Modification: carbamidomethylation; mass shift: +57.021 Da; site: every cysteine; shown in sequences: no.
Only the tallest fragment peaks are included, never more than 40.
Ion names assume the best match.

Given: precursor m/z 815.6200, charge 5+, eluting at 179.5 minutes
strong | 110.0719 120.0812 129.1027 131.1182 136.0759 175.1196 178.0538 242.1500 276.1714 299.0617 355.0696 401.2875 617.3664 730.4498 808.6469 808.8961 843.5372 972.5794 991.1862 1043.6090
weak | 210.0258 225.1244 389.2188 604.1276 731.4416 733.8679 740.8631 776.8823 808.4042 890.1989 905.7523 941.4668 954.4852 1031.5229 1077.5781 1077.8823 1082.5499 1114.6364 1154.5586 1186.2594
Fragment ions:
110.07,immonium H
120.08,immonium F
175.12,y1
225.12,b2-NH3
242.15,b2
276.17,int. FK
389.22,b3
401.29,y3
617.37,y5
730.45,y6
843.54,y7
954.49,y16++
972.58,y8
991.19,y26+++
1031.52,y18++
1043.61,y9
1077.58,y29+++
1114.64,y10
Matches:
#1 IQFKPDDGTTPERIAQ(+0.98)ITGPPDRCQHAAEIITDLLR, probability 0.45
#2 IQFKPDDGTTPERIAQITGPPDRCQHAAEIITDLLR selected as M+1, probability 0.35
#3 IQFKPDDGTTPERIAQITGPPDRCQ(+0.98)HAAEIITDLLR, probability 0.10

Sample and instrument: Sampled organism(s): Homo sapiens. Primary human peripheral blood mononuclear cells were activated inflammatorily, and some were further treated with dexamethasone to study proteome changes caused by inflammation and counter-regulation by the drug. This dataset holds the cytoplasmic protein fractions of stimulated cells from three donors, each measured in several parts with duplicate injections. Recorded for this sample: material: peripheral blood mononuclear cells; treatment: inflammatory stimulation; extract: cytoplasmic protein fraction; method: Q Exactive, shotgun LC-MS/MS. The protease here was trypsin. MS/MS fragmentation: HCD.